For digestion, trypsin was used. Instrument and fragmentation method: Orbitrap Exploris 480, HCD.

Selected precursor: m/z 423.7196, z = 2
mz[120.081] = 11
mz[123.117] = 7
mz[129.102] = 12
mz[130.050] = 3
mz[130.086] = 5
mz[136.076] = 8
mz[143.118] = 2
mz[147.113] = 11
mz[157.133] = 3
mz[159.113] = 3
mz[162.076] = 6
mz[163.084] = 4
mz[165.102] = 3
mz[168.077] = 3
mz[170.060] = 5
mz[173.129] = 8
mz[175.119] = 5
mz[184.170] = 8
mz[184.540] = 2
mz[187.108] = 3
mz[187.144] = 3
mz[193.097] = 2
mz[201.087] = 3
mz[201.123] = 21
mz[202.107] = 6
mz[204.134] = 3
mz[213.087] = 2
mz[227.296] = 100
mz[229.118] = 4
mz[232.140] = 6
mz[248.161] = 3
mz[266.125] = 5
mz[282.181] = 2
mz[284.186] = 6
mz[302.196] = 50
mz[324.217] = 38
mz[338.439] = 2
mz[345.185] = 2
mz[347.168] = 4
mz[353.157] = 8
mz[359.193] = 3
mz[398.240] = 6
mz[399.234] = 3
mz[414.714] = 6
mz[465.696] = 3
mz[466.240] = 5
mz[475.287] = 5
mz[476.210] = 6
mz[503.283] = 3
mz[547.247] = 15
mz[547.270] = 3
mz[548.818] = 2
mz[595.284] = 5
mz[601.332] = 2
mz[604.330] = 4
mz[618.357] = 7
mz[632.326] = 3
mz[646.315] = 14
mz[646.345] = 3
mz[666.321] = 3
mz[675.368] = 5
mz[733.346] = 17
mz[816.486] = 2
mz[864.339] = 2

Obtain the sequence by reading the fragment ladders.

Precursor m/z 423.7196 at 2+ works out to 845.425 Da neutral mass.

y series, reading in from the C-terminus, initial value water plus a proton (19.018):
y1 175.119: +156.101 = R
y2 232.140: +57.021 = G
y3 347.168: +115.028 = D
y4 476.210: +129.042 = E
y5 547.247: +71.037 = A
y6 646.315: +99.068 = V
y7 733.346: +87.031 = S
How far from the last y ion to MH+? 113.09 = L/I

With a calculated mass of 845.424 Da, ISVAEDGR is the matched peptide. The masses do not tell L from I, so that choice is not read from the ladders.

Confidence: 99%
Marked peaks: y1+ at 175.12, y2+ at 232.14, y3+ at 347.17, y4+ at 476.21, y5+ at 547.25, y6+ at 646.32, y7+ at 733.35, b2+ at 201.12, b3-H2O+ at 282.18, a2+ at 173.13, parent-H2O++ at 414.71